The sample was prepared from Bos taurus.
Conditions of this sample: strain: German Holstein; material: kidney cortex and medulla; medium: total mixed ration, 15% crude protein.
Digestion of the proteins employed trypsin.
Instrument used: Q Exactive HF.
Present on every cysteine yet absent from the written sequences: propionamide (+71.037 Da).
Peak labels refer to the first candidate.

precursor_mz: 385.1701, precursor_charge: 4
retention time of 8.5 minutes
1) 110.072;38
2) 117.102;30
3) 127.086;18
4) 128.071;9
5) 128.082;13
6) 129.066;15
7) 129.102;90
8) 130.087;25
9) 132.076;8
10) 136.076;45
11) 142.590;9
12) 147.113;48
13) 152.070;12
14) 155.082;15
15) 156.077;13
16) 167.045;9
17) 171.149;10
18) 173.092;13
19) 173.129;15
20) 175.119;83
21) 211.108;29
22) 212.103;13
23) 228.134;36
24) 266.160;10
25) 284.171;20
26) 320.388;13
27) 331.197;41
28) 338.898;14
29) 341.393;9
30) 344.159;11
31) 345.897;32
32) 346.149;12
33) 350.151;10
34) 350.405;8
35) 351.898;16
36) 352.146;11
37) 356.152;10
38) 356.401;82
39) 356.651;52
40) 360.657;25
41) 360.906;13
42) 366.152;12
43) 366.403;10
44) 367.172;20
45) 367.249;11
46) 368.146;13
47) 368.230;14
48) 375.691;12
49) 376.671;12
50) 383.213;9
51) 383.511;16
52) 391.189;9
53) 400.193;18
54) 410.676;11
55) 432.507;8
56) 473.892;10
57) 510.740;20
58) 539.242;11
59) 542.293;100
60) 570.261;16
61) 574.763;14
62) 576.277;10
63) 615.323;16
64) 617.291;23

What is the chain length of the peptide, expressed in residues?
Number of residues: 12.

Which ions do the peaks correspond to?
y1 = 147.113; y2 = 284.171; y2²⁺ = 142.590; y4 = 576.277; y6²⁺ = 410.676; y8²⁺ = 539.242; y9²⁺ = 574.763; y9³⁺ = 383.511; y1-H2O = 129.102; y1-NH3 = 130.087; y2-H2O = 266.160; y5-H2O²⁺ = 344.159; imm H = 110.072; imm Y = 136.076

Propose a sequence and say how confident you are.
NQM(ox)AEKDEYEHK (99%)

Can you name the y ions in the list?
y1, y2, y4, y6, y8 and y9.

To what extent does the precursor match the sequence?
We calculate m/z 385.1701, so the error is -0.1 ppm.